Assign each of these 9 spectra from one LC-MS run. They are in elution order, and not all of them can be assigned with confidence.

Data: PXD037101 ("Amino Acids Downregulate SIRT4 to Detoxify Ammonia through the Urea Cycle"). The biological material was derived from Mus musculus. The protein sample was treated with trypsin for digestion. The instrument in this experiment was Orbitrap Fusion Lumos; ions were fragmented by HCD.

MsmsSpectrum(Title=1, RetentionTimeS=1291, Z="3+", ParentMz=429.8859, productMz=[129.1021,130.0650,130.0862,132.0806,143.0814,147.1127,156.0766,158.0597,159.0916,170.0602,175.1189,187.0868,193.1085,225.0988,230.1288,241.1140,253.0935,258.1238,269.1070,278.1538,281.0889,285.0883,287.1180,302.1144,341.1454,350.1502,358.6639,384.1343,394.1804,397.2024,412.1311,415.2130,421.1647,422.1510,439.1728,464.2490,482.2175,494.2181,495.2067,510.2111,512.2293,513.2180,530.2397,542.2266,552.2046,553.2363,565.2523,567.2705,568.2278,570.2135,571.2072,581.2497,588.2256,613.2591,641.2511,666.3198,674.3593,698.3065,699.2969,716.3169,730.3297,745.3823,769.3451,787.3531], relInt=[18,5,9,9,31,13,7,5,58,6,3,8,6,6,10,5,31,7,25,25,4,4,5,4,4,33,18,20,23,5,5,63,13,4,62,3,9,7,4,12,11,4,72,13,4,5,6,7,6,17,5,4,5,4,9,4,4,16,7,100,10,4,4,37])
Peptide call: unidentified

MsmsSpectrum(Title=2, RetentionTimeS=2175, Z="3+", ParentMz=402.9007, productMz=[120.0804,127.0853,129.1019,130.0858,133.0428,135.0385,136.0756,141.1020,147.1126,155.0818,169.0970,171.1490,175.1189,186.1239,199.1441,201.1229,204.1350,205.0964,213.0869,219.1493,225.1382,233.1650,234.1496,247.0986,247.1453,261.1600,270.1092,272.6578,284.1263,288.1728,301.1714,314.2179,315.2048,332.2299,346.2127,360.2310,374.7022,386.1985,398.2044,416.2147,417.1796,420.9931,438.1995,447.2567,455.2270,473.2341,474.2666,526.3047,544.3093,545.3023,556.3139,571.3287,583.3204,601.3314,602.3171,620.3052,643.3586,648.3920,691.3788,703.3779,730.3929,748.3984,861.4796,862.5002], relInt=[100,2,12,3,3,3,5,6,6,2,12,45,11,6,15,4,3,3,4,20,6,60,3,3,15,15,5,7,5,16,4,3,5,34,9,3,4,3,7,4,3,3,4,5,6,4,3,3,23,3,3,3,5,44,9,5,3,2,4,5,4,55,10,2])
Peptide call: VVFIFGPDK[Carbamidomethyl]K - 0.75
Ion assignments:
120.0804	immonium F
127.0853	GP-CO internal
129.1019	y1-H2O
130.0858	y1-NH3
147.1126	y1
155.0818	GP internal
171.1490	a2
199.1441	b2
205.0964	FG internal
213.0869	PD internal
219.1493	VF-CO internal
233.1650	FI-CO internal
247.1453	VF internal
261.1600	FI internal
270.1092	GPD internal
272.6578	y4²⁺
301.1714	y5²⁺
314.2179	y2-H2O
315.2048	y2-NH3
332.2299	y2
346.2127	b3
360.2310	VFI internal
374.7022	y6²⁺
398.2044	PDK[Carbamidomethyl] internal
417.1796	FGPD internal
447.2567	y3
455.2270	GPDK[Carbamidomethyl] internal
544.3093	y4
583.3204	y5-H2O
601.3314	y5
730.3929	y6-H2O
748.3984	y6
861.4796	y7

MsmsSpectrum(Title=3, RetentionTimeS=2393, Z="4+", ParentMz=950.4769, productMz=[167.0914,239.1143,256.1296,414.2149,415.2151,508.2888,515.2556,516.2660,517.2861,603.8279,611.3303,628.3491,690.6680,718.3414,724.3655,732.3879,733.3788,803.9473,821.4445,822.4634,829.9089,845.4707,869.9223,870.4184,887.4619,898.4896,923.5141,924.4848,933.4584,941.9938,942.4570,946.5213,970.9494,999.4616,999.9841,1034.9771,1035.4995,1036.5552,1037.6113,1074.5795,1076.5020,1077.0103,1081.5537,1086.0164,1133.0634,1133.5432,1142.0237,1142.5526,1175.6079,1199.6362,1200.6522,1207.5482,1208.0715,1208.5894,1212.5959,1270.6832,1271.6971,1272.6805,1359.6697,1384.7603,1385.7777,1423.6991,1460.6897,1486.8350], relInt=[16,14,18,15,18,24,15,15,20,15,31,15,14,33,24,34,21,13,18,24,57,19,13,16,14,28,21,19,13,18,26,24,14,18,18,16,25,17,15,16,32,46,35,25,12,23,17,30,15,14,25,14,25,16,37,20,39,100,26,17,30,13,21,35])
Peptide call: VISHAISEH[Carbamidomethyl]VEDAGVHSGDATLMLPTQTISQGAIEK - 0.30
Ion assignments:
508.2888	b5
516.2660	b9²⁺
732.3879	y7
733.3788	y21³⁺
845.4707	y8
869.9223	b16²⁺
870.4184	b16²⁺ iso1
946.5213	y9
999.4616	b19²⁺
1034.9771	b20²⁺
1074.5795	y10
1076.5020	b21-H2O²⁺
1077.0103	b21-H2O²⁺ iso1
1133.0634	b22-H2O²⁺
1175.6079	y11
1272.6805	y12
1385.7777	y13

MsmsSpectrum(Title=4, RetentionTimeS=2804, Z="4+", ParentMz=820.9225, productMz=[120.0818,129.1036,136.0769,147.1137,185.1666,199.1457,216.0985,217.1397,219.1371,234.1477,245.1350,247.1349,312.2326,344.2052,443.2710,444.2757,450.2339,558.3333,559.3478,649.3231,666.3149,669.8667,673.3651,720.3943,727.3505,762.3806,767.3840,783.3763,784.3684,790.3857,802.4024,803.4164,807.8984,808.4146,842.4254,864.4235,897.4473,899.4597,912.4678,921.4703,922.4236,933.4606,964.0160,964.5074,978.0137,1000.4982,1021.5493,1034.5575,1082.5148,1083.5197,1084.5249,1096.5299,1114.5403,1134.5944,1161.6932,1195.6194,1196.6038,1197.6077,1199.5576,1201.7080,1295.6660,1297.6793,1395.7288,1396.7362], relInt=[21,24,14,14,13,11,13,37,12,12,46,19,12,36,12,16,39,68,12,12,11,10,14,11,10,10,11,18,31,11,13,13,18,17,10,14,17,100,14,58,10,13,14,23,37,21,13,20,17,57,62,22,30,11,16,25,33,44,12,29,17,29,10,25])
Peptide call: ASDETGFIAVHK[Carbamidomethyl]ATEIGGILVNTPEDPNLSK - 0.25; or [Carbamidomethyl]-ASDETGFIAVHKATEIGGILVNTPEDPNLSK - 0.10
Ion assignments, assuming the first:
120.0818	immonium F
129.1036	y1-H2O
147.1137	y1
234.1477	y2
443.2710	y4-H2O
450.2339	y8²⁺
558.3333	y5
666.3149	PEDPNL internal
673.3651	y6
720.3943	y13²⁺
784.3684	y7-H2O
802.4024	y7
807.8984	b15²⁺
864.4235	b16²⁺
899.4597	y8
912.4678	b18-H2O²⁺
921.4703	b18²⁺
978.0137	b19²⁺
1000.4982	y9
1034.5575	b20²⁺
1096.5299	y10-H2O
1114.5403	y10
1195.6194	y11-H2O
1196.6038	y11-NH3
1197.6077	y11-NH3 iso1
1295.6660	b25-H2O²⁺

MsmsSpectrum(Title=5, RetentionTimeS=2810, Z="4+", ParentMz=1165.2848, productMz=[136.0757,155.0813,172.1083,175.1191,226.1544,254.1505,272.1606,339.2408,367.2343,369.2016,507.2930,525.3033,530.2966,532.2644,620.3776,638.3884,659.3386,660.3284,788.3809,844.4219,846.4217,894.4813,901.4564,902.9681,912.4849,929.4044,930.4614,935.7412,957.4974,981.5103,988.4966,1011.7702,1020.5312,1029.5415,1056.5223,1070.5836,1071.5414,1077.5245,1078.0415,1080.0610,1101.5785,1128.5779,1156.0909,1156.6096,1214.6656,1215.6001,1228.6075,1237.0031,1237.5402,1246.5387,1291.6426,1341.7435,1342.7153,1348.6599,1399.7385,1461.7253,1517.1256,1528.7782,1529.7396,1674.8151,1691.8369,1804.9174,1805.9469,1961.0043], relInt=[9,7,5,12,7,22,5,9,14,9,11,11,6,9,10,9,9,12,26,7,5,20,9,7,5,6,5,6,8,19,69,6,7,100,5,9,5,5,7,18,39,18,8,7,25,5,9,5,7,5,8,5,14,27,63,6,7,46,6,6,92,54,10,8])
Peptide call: LEHTHFFSHHGEGGHYHYDTTPDTVEYLGYFSPAQFLYR selected as M+2 - 0.60
Ion assignments:
136.0757	immonium Y
175.1191	y1
894.4813	y7
981.5103	y8
1128.5779	y9
1291.6426	y10
1348.6599	y11

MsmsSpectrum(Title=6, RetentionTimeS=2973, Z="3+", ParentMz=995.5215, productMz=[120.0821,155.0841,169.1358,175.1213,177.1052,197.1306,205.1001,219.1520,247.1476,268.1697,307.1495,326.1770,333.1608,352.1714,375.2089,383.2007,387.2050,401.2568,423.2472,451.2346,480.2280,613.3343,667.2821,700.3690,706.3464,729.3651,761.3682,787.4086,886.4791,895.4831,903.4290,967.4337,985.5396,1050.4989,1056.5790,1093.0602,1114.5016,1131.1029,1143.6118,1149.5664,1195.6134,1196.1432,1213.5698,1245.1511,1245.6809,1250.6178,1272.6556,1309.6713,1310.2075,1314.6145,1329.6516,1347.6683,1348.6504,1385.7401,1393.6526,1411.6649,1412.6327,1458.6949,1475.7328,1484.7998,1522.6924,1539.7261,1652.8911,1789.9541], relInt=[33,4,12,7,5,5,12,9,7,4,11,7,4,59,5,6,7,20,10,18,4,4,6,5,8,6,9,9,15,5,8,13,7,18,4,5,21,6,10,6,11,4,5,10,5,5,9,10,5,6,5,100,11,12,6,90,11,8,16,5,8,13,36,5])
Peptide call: IGPVEVESALAEHPAVLESAVVSSPDP[Oxidation]IR - 0.70
Ion assignments:
175.1213	y1
268.1697	b3
326.1770	PVE internal
401.2568	y3
451.2346	LAEH internal
613.3343	y5
700.3690	y6
787.4086	y7
886.4791	y8
895.4831	y17²⁺
985.5396	y9
1056.5790	y10
1131.1029	y22²⁺
1143.6118	y11
1195.6134	b12
1245.1511	y24²⁺
1272.6556	y12
1309.6713	y25²⁺
1385.7401	y13
1484.7998	y14
1652.8911	y16
1789.9541	y17

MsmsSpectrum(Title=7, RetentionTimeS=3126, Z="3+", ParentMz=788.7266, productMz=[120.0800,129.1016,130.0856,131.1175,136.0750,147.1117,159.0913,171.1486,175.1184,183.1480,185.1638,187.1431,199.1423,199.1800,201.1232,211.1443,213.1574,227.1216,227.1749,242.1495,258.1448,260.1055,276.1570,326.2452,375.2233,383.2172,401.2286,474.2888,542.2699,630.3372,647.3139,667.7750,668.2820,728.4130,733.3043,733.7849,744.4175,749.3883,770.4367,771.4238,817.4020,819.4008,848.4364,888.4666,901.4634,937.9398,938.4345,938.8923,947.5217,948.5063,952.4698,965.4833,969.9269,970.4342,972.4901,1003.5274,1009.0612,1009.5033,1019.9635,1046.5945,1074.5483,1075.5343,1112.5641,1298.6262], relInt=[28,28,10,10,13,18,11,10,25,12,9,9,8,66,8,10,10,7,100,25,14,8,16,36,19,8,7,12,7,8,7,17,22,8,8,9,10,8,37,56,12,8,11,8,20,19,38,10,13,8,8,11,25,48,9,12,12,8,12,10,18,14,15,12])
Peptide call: LLVVPM[Oxidation]DGSHWFTMQMVVEK selected as M+1 - 0.75; or LLVVP[Oxidation]MDGSHWFTMQMVVEK selected as M+1 - 0.20
Ion assignments, assuming the first:
120.0800	immonium F
129.1016	y1-H2O
130.0856	y1-NH3
147.1117	y1
159.0913	immonium W
199.1800	a2
227.1749	b2
258.1448	y2-H2O
276.1570	y2
326.2452	b3
375.2233	y3
474.2888	y4
965.4833	y8
969.9269	y16²⁺
970.4342	y16²⁺ iso1
1112.5641	y9
1298.6262	y10

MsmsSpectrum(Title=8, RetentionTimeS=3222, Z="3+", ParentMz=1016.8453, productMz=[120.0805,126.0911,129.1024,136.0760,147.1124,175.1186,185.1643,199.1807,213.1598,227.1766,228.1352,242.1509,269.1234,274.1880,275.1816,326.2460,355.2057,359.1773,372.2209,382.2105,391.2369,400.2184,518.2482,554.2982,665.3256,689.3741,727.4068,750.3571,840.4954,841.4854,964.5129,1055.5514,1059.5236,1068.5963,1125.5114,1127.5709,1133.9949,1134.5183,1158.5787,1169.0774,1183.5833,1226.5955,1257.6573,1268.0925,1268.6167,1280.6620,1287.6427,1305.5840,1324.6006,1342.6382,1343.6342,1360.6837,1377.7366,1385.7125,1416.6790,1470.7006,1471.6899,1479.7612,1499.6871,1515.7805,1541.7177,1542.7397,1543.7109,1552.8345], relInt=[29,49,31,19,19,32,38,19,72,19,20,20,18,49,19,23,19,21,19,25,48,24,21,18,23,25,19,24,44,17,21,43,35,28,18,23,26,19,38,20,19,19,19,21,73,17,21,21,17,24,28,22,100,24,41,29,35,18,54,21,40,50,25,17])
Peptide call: LGGTALAQC[Carbamidomethyl]FSQ[Deamidated]LGEHPPDLDLPENLVR - 0.65; or LGGTALAQ[Deamidated]C[Carbamidomethyl]FSQLGEHPPDLDLPENLVR - 0.10
Ion assignments, assuming the first:
120.0805	immonium F
175.1186	y1
228.1352	b3
274.1880	y2
355.2057	y6-H2O²⁺
382.2105	b5-H2O
400.2184	b5
689.3741	y12²⁺
727.4068	y6
840.4954	y7
1068.5963	y9
1169.0774	y20²⁺
1268.6167	y22²⁺
1280.6620	y11
1360.6837	y24²⁺
1377.7366	y12

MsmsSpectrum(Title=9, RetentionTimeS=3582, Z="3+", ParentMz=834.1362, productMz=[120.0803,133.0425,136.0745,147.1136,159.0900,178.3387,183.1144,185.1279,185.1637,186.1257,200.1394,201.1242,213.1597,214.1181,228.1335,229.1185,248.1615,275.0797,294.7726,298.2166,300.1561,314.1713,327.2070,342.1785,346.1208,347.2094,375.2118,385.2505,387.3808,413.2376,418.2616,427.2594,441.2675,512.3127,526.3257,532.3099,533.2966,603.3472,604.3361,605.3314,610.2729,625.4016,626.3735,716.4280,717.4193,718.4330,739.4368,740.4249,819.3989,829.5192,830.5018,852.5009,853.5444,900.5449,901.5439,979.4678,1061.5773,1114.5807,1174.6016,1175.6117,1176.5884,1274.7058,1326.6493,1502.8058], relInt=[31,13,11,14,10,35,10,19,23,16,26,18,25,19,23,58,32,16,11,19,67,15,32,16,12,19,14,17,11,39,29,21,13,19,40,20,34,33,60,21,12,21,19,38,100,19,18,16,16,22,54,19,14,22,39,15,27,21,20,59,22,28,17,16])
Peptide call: VEAILVNIFGGIVNC[Carbamidomethyl]AIIAN[Deamidated]GITK - 0.95
Ion assignments:
120.0803	immonium F
133.0425	immonium C(cam)
147.1136	y1
185.1279	AI internal
185.1637	LV-CO internal
186.1257	VN-CO internal
200.1394	NI-CO internal
201.1242	a2
213.1597	LV internal
214.1181	VN internal
228.1335	NI internal
229.1185	b2
248.1615	y2
275.0797	NC[Carbamidomethyl] internal
300.1561	b3
314.1713	EAI internal
327.2070	LVN internal
346.1208	NC[Carbamidomethyl]A internal
413.2376	b4
418.2616	y4
427.2594	EAIL internal
526.3257	b5
533.2966	y5
604.3361	y6
625.4016	b6
717.4193	y7
739.4368	b7
830.5018	y8
901.5439	y9
1061.5773	y10
1175.6117	y11